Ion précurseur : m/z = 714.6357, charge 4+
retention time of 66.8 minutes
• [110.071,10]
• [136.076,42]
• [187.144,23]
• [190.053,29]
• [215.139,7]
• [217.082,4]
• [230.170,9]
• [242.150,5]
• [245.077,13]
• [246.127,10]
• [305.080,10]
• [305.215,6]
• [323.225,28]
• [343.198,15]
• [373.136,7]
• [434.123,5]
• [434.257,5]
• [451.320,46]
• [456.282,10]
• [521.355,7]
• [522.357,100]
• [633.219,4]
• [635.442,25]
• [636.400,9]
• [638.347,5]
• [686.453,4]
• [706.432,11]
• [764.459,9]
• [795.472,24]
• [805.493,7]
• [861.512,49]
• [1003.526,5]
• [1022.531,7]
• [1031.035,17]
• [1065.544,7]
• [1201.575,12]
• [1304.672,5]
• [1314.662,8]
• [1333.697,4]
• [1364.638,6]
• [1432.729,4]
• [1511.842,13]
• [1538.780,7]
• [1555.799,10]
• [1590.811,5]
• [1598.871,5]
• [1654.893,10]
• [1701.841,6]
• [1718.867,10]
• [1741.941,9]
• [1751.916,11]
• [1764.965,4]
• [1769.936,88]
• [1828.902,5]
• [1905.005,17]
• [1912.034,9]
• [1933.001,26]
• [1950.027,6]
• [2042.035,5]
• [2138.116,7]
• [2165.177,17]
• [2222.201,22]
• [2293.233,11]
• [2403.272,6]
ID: [+304.2071]-TLQIIHVSEADSGNYQC[+57.0215]IAK[+304.2071]
Match confidence: 90%
PTMs: a TMTpro tag on the N-terminus, carbamidomethylation on C17 and a TMTpro tag on K20
Chemical formula: C112[13C]14H205N29[15N]4O39S
Bonds covered: 8 of 19
Assignments: 110.07: H immonium | 136.08: Y immonium | 217.08: internal SE | 242.15: internal LQ | 305.22: whole tag | 451.32: y1 | 522.36: y2 | 635.44: y3 | 795.47: y4 | 1031.04: b16²⁺ | 1511.84: b11 | 1598.87: b12 | 1741.94: a14 | 1751.92: b14-H2O | 1769.94: b14 | 1905.01: a15 | 1933.00: b15

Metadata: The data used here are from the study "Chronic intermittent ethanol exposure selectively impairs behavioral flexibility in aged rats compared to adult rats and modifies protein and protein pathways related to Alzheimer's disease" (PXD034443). Sample source (organism): Rattus norvegicus. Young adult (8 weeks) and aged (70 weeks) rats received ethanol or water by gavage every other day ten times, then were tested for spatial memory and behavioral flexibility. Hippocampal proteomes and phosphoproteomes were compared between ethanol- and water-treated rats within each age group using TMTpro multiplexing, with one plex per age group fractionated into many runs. Experimental condition: material: hippocampus; time: young adult (8 weeks old at start); tmt mix: ethanol gavage and water gavage rats; fraction: 4. Enzymatic digestion was performed using trypsin. Acquisition was done on Q Exactive HF.